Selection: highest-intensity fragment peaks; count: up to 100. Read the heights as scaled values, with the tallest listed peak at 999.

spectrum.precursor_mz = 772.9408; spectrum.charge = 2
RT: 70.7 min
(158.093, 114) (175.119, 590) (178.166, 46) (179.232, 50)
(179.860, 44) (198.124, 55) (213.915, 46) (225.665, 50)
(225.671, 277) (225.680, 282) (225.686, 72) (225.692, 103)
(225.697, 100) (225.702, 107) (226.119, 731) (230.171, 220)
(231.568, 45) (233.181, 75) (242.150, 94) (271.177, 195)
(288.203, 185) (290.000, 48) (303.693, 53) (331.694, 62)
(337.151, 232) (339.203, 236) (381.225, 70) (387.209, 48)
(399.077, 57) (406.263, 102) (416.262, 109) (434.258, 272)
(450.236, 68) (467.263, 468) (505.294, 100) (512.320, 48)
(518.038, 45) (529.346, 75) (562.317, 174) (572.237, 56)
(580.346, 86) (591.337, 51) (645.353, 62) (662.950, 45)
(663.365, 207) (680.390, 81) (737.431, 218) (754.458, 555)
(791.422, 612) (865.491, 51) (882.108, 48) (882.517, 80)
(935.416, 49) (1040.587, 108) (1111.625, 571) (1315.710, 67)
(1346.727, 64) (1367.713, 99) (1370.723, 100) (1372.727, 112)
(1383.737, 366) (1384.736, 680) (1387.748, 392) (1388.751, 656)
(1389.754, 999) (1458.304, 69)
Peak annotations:
y1 +R 175.119
y2 +I 288.203
y3 +Q 416.262
y4 +L 529.346
y6 +PQ 754.458
y7 +Q 882.517
y9 +GT 1040.587
y10 +A 1111.625
b1 +[+304.2071]-E 434.258
b2 +A 505.294
b3 +G 562.317
b4 +T 663.365
b5 +Q 791.422
y1-17 158.093
y2-17 271.177
y4-17 512.320
y6-17 737.431
y7-17 865.491
b4-18 645.353
a1 406.263
int PQL 339.203
int QPQL 467.263
int PQLQI 580.346
Proposed sequence: [+304.2071]-EAGTQPQLQIR 0.99
PTMs: a TMTpro tag on the N-terminus
Molecular formula: C60[13C]7H114N18[15N]2O21
Calculated monoisotopic mass: 1543.8643 Da
Cleavages seen: 9 of 10
From protein: Hypoxia up-regulated protein 1 (Hyou1, Q63617)
Measured neutral mass: 1543.867 Da

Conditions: Taxon: Rattus norvegicus. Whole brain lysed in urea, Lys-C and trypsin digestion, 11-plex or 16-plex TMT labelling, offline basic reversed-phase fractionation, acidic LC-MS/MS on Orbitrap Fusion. The sample: material: whole brain. The digesting enzyme was trypsin. MS instrument: Orbitrap Fusion | fragmentation: HCD.